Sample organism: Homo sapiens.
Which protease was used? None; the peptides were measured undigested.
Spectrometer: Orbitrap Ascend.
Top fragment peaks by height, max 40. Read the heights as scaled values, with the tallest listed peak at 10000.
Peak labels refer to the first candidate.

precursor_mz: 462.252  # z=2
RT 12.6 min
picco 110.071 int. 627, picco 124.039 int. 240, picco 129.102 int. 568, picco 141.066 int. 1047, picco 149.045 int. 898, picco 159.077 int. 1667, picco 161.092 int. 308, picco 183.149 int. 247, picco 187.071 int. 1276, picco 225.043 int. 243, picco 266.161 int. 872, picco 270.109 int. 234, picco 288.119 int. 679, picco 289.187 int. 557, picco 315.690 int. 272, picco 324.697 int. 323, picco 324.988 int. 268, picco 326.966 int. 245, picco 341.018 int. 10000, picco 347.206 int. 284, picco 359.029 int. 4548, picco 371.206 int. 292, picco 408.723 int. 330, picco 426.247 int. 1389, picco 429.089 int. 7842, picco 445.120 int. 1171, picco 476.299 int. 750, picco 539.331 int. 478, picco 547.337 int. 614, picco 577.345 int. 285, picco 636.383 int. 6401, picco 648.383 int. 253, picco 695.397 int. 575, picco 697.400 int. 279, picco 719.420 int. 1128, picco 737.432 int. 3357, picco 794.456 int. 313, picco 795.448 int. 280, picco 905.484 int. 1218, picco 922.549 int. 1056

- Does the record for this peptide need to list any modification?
  Nope.

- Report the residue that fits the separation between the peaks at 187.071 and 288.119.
  Taking the difference yields 101.048, in agreement with threonine (T), residue mass 101.048.

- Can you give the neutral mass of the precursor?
  Taking the proton mass 1.00728 off the m/z and then multiplying by 2 gives 922.489 Da.

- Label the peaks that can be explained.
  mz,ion
161.092,y2 +AA
289.187,y3 +K
426.247,y4 +H
539.331,y5 +I
636.383,y6 +P
737.432,y7 +T
187.071,b2 +GE
288.119,b3 +T
719.420,y7-H2O
270.109,b3-H2O
408.723,b8-H2O²⁺
159.077,a2
476.299,internal PIHK
547.337,internal PIHKA
110.071,Imm-H

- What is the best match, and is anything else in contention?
  GETPIHKAA
Confidence in the match: 0.99
Other candidates: none in contention

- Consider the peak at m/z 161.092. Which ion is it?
  m/z 161.092 is y2: the last 2 residues (AA), charge 1+.